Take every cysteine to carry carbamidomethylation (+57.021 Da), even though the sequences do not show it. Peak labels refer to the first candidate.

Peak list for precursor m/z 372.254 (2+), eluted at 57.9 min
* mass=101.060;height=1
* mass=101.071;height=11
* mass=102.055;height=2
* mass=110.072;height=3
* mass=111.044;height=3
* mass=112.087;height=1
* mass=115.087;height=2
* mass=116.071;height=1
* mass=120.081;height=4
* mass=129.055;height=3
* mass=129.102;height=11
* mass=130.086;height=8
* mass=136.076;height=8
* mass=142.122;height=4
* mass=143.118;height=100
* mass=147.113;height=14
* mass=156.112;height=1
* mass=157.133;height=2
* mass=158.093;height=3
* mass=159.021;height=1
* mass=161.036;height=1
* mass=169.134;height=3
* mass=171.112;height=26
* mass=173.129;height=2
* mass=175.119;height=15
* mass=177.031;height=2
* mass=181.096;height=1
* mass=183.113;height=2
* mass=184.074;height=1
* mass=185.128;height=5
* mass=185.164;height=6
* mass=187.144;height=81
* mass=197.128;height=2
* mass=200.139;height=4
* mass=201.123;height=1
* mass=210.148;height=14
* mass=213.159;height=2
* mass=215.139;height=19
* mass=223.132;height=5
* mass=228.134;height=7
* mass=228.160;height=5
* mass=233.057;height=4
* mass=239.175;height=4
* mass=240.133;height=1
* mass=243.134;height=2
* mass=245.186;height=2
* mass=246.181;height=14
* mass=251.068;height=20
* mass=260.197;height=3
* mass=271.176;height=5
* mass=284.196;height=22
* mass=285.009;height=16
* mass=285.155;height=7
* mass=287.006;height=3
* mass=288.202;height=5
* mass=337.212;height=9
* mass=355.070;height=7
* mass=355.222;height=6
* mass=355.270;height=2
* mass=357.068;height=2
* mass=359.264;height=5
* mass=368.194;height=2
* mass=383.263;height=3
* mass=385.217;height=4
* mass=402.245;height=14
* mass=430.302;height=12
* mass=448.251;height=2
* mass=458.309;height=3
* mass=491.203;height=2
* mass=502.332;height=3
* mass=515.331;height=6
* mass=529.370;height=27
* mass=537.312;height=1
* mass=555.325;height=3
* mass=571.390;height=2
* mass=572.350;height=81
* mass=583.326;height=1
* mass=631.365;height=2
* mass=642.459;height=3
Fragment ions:
ion	m/z
y1-H2O	129.102
y1-NH3	130.086
y1	147.113
a2	187.144
b2-H2O	197.128
b2	215.139
y2	246.181
internal-LVA	284.196
y3	359.264
internal-VALV	383.263
y4	430.302
y5	529.370
y6	642.459
Interpretation: TLVALVK - 0.99
Calculated monoisotopic mass: 742.4953 Da
Matched intensity: 32%
Species: Chlorella vulgaris
Precursor neutral mass: 742.493 Da
Residues the ladder does not order: none

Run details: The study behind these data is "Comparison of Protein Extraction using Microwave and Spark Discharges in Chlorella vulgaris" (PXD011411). Source species: Chlorella vulgaris. Conditions of this sample: material: whole cells; treatment: spark discharge; extract: pellet; time: directly processed. Enzyme: trypsin. Instrument: Q Exactive, HCD.